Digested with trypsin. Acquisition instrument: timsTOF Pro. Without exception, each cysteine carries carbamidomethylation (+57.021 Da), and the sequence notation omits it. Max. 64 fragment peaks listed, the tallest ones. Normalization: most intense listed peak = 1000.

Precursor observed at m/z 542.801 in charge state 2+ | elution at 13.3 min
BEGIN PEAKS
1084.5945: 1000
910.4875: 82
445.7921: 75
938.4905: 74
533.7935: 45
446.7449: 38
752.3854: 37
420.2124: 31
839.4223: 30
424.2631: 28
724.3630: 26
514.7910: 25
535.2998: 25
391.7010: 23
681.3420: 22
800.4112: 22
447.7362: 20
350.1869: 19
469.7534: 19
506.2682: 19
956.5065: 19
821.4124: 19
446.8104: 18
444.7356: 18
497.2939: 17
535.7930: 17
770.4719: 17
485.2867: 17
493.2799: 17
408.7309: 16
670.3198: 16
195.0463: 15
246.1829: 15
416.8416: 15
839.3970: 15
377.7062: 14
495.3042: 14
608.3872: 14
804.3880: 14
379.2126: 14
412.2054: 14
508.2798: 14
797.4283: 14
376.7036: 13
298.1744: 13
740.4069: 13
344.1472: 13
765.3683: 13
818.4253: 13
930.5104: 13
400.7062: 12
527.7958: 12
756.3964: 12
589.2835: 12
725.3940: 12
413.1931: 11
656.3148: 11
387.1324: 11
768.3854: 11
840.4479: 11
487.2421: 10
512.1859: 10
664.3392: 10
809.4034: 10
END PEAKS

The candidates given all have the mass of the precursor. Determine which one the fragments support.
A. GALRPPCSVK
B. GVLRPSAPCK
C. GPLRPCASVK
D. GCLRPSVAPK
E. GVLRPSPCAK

C: GPLRPCASVK.

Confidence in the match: 0.99
Peak assignments: 246.1829 is y2, 376.7036 is b7²⁺, 400.7062 is y7-NH3²⁺, 420.2124 is b8²⁺, 424.2631 is b4, 469.7534 is b9²⁺, 533.7935 is p-H2O²⁺, 681.3420 is b6, 752.3854 is b7, 800.4112 is y7-NH3, 821.4124 is b8-H2O, 839.4223 is b8, 910.4875 is a9, 930.5104 is y8, 938.4905 is b9, 1084.5945 is p